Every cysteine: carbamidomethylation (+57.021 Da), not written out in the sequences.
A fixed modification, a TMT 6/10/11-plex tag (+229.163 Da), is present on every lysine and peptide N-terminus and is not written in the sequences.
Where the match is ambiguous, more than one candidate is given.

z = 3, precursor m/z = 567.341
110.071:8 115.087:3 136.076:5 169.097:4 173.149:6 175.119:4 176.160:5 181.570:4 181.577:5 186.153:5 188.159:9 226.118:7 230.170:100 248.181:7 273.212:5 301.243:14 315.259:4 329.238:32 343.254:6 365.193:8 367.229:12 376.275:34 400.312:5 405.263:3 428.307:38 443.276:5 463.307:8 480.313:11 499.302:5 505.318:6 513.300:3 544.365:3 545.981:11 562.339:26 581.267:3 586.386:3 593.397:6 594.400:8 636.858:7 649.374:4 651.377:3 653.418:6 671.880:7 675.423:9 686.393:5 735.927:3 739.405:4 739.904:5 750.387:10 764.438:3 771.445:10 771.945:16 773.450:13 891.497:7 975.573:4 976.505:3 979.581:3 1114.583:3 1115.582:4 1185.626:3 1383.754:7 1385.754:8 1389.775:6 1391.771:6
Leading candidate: VVPQRSEIGEK - near certain, 99%
Share of listed intensity explained: 50%
Backbone bonds with an ion: 8 of 10
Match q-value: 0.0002
From protein: Centrosomal protein of 170 kDa (Cep170, Q6A065)
Protein positions: 657-667
Measured neutral mass: 1699.001 Da
Peak assignments:
* 376.275 = y_1
* 505.318 = y_2
* 562.339 = y_3
* 675.423 = y_4
* 891.497 = y_6
* 636.858 = y_9(2+)
* 686.393 = y_10(2+)
* 329.238 = b_1
* 428.307 = b_2
* 653.418 = b_4
* 405.263 = b_5(2+)
* 513.300 = b_7(2+)
* 301.243 = a_1
* 400.312 = a_2
* 230.170 = tag ion

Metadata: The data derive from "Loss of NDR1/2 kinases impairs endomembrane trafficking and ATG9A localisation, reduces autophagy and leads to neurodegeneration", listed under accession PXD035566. Sample: Mus musculus. Sample details: strain: C57BL/6J background; material: hippocampus; time: postnatal day 20; extract: total proteome (phospho-enrichment flow-through), high-pH reversed-phase fraction; tmt mix: 5 control and 5 Ndr1/2 double knockout hippocampi; fraction: high-pH fraction 4. Digest: trypsin. MS/MS on Orbitrap Eclipse, fragmentation by HCD.